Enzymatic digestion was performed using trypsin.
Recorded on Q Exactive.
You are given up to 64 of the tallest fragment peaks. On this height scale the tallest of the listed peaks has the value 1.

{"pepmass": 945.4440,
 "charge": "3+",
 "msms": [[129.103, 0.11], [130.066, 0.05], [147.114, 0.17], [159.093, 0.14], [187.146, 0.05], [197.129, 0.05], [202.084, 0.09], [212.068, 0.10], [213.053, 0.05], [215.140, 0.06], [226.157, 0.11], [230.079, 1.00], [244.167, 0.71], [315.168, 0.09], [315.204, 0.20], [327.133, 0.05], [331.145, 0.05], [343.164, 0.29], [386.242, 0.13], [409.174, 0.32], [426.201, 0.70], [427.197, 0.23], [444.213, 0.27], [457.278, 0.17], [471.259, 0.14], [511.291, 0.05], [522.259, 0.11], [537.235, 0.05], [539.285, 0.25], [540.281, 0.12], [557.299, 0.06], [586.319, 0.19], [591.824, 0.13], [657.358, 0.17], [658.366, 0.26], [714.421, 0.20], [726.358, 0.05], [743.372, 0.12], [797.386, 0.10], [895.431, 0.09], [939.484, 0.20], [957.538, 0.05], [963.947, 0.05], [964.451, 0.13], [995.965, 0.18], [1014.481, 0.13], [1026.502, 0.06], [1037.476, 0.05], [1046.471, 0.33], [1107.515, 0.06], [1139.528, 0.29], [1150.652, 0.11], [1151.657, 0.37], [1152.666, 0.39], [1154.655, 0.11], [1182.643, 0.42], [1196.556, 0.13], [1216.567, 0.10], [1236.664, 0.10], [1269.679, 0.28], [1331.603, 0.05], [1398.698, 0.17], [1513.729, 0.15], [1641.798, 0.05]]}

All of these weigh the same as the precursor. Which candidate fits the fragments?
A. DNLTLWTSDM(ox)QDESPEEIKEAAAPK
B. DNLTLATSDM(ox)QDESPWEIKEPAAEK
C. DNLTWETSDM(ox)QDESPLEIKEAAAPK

Answer: A (DNLTLWTSDM(ox)QDESPEEIKEAAAPK). Matches among the b and y ions: 21 for A, 7 for B and 10 for C.

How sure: 0.99
Interpreted peaks: 129.103 [y1-H2O] | 147.114 [y1] | 159.093 [imm W] | 187.146 [int. LT-CO] | 197.129 [int. LT-H2O] | 202.084 [a2] | 212.068 [b2-H2O] | 213.053 [b2-NH3] | 215.140 [int. LT] | 226.157 [y2-H2O] | 230.079 [b2] | 244.167 [y2] | 315.168 [a3] | 315.204 [y3] | 343.164 [b3] | 386.242 [y4] | 426.201 [b4-H2O] | 444.213 [b4] | 457.278 [y5] | 539.285 [b5-H2O] | 557.299 [b5] | 586.319 [y6] | 591.824 [y11 2+] | 714.421 [y7] | 726.358 [b6-NH3] | 743.372 [b6] | 995.965 [y18 2+] | 1037.476 [y19-H2O 2+] | 1046.471 [b9] | 1107.515 [y20-CH4SO 2+] | 1139.528 [y20 2+] | 1182.643 [y11] | 1269.679 [y12] | 1398.698 [y13] | 1513.729 [y14] | 1641.798 [y15]